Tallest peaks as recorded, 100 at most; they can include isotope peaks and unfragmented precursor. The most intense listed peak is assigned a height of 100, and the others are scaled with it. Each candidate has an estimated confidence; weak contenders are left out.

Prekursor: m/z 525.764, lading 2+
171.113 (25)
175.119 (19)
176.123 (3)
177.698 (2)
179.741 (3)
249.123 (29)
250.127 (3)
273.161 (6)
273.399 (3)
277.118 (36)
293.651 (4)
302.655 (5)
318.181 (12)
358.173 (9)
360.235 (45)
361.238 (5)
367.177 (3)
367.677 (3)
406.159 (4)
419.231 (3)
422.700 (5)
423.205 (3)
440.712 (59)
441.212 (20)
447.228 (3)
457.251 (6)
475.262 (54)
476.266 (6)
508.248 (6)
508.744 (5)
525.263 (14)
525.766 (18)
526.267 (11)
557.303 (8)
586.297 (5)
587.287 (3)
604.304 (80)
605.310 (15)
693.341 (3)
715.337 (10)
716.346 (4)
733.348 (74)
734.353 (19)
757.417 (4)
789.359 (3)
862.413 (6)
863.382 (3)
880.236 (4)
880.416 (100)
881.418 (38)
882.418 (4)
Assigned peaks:
m/z 175.119: y1+
m/z 360.235: y3+
m/z 475.262: y4+
m/z 604.304: y5+
m/z 302.655: y5++
m/z 733.348: y6+
m/z 367.177: y6++
m/z 880.416: y7+
m/z 440.712: y7++
m/z 171.113: b2+
m/z 318.181: b3+
m/z 447.228: b4+
m/z 457.251: y4-H2O+
m/z 586.297: y5-H2O+
m/z 293.651: y5-H2O++
m/z 715.337: y6-H2O+
m/z 358.173: y6-H2O++
m/z 862.413: y7-H2O+
m/z 863.382: y7-NH3+
m/z 419.231: a4+
m/z 525.766: p++
m/z 249.123: int(FE-CO)
m/z 277.118: int(FE)
m/z 406.159: int(FEE)
m/z 176.123: y1+ isotope
m/z 250.127: int(FE-CO) isotope
m/z 361.238: y3+ isotope
m/z 367.677: y6++ isotope
m/z 441.212: y7++ isotope
m/z 476.266: y4+ isotope
m/z 526.267: p++ isotope
m/z 605.310: y5+ isotope
m/z 716.346: y6-H2O+ isotope
m/z 734.353: y6+ isotope
m/z 881.418: y7+ isotope
m/z 882.418: y7+ 2nd isotope
Putative peptide: GIFEEN(+0.98)GKR, probability 0.99
Chemical formula: C45H71N13O16 | Protein: 3-isopropylmalate dehydrogenase (leuB, O66607) | Position in protein: 148-156

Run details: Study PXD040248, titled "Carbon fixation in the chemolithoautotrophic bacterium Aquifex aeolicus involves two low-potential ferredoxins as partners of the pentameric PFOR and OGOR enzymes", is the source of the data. Sample organism: Aquifex aeolicus. Recorded for this sample: strain: VF5; material: cells; medium: SME mineral medium with H2/CO2 and thiosulfate; time: late exponential phase; extract: soluble fraction. Protease: trypsin. The mass spectrometer used was Q Exactive, with HCD as the fragmentation method.